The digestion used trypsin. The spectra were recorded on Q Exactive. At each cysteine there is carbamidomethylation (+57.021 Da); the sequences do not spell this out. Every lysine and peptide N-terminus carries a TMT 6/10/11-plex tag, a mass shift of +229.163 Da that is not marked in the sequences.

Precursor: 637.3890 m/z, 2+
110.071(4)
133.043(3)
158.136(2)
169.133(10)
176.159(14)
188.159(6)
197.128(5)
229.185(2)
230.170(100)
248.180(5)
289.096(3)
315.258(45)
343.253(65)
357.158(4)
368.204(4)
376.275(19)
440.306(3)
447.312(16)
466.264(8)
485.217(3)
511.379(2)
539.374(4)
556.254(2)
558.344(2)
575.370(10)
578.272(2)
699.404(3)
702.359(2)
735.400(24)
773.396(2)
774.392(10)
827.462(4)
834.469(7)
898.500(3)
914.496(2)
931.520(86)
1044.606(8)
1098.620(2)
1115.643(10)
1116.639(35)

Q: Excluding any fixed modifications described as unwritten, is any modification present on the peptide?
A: Negative.

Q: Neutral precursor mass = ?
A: With 1.00728 as the proton mass, (m/z − 1.00728) × 2 = 1272.763 Da.

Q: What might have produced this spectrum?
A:
1. LPVCQAK (99%)

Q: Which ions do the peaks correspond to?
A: 230.170 -> tag ion, 931.520 -> y6, 343.253 -> b1, 315.258 -> a1, 735.400 -> y4, 376.275 -> y1, 447.312 -> y2, 169.133 -> internal PV-28, 575.370 -> y3, 466.264 -> y6^2+, 834.469 -> y5, 197.128 -> internal PV, 357.158 -> internal PVC, 827.462 -> b5, 539.374 -> b3, 368.204 -> y4^2+, 133.043 -> imm(C(cam)), 289.096 -> internal CQ, 485.217 -> internal PVCQ, 440.306 -> b2, 699.404 -> b4, 898.500 -> b6, 914.496 -> y6-17, 558.344 -> y3-17, 556.254 -> internal PVCQA, 511.379 -> a3

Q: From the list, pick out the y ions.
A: y1, y2, y3, y4, y5 and y6.

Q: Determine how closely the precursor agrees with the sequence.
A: The theoretical value, m/z 637.3888, yields a relative error of +0.4 ppm.

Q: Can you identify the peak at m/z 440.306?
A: m/z 440.306 = b2; the first 2 residues (LP), charge 1+.